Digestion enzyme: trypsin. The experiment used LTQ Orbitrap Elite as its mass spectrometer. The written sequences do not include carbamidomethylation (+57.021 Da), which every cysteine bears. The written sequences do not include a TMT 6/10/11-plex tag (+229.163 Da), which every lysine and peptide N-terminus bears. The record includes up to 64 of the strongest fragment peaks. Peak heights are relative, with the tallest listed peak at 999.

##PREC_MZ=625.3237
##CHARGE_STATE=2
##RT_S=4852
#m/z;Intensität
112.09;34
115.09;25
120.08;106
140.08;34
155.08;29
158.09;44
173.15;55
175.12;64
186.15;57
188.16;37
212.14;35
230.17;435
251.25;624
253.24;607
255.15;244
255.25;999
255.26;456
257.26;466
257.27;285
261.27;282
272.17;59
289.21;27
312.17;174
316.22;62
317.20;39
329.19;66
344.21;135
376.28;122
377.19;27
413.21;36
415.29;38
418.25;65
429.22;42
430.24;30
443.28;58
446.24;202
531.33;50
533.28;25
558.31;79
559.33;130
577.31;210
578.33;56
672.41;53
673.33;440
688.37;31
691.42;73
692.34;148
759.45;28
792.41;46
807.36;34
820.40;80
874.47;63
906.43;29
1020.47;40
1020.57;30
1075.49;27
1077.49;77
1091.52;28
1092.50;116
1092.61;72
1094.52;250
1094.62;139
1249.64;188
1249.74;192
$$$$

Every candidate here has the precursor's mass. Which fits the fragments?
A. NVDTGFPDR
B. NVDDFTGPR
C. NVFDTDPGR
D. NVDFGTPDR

B

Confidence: almost certain, 99%
Annotated peaks:
- 112.09: imm R-NH3
- 120.08: imm F
- 158.09: y1-NH3
- 175.12: y1
- 230.17: tag ion
- 255.15: y2-NH3
- 272.17: y2
- 312.17: y3-NH3
- 316.22: a1
- 329.19: y3
- 344.21: b1
- 413.21: y4-NH3
- 415.29: a2
- 430.24: y4
- 443.28: b2
- 558.31: b3
- 577.31: y5
- 673.33: b4
- 692.34: y6
- 792.41: a5
- 807.36: y7
- 820.40: b5
- 906.43: y8
- 1249.64: parent